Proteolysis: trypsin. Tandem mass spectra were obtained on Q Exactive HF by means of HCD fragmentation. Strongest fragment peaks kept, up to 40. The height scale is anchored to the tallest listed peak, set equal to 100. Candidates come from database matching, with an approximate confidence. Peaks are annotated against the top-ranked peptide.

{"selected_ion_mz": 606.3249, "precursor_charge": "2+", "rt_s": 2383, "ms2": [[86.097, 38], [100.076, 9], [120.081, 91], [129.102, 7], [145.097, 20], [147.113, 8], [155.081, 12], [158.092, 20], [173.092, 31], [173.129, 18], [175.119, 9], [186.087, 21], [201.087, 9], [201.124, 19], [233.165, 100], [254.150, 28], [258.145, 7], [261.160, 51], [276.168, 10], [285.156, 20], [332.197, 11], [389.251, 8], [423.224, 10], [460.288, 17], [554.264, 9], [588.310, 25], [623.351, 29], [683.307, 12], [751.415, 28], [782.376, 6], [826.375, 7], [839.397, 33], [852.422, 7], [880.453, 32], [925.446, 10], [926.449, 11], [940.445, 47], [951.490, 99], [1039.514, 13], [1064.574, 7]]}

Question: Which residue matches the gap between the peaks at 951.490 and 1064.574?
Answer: They sit 113.084 apart, and that matches leucine or isoleucine (L/I) (residue mass 113.084).

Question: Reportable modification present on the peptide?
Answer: Nope.

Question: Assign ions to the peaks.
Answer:
mz,ion
175.119,y1 +R
276.168,y2 +T
389.251,y3 +I
460.288,y4 +A
623.351,y5 +Y
751.415,y6 +Q
880.453,y7 +E
951.490,y8 +A
1064.574,y9 +L
261.160,b2 +FL
332.197,b3 +A
158.092,y1-NH3
233.165,a2
173.092,int. AE-CO
201.087,int. AE
86.097,imm(L/I)
120.081,imm(F)

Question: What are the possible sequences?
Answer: FLAEQYAITR
Probability: 0.99

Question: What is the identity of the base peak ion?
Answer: The m/z 233.165 peak is a2, meaning the first 2 residues (FL), charge 1+, minus CO.

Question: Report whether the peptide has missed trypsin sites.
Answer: There are none.

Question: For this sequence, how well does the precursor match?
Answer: theoretical_mz=606.3246; error=+0.5 ppm.

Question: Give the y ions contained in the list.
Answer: y1, y2, y3, y4, y5, y6, y7, y8 and y9.